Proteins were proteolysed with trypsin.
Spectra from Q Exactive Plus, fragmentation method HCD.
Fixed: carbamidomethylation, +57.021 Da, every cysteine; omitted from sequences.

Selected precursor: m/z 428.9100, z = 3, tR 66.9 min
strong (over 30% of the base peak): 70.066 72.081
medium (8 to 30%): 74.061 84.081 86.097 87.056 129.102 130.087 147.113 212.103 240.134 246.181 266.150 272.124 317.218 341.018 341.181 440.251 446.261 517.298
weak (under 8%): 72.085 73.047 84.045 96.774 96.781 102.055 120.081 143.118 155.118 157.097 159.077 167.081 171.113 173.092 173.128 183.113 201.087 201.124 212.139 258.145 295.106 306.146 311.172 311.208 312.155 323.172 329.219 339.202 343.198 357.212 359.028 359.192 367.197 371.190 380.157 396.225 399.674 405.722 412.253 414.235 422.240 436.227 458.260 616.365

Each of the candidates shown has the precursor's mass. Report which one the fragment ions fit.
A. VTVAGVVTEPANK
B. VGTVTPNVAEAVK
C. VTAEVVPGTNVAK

Option B: VGTVTPNVAEAVK. Compare the matched b and y ions: 3 for A, 12 for B and 4 for C.

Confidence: 99%
Ion assignments: 72.08 = imm(V), 70.07 = imm(P), 517.30 = y5, 147.11 = y1, 74.06 = y1²⁺, 212.10 = internal-PN, 446.26 = y4, 129.10 = a2, 240.13 = b3-H2O, 440.25 = b5-H2O, 246.18 = y2, 272.12 = internal-AEA, 84.08 = imm(K-NH3), 317.22 = y3, 130.09 = y1-NH3, 87.06 = imm(N), 173.13 = internal-TV-CO, 414.24 = y8²⁺, 201.12 = internal-TV, 201.09 = internal-AE, 157.10 = b2, 258.15 = b3, 84.05 = imm(E-H2O), 339.20 = b4-H2O, 311.17 = internal-PNV, 173.09 = internal-AE-CO, 616.37 = y6, 143.12 = internal-VA-CO, 405.72 = y8-NH3²⁺, 102.06 = imm(E), 171.11 = internal-VA, 359.19 = internal-GTVT, 183.11 = internal-TV-H2O, 343.20 = y10³⁺, 329.22 = a4, 371.19 = internal-VAEA, 357.21 = b4, 159.08 = internal-GT, 458.26 = b5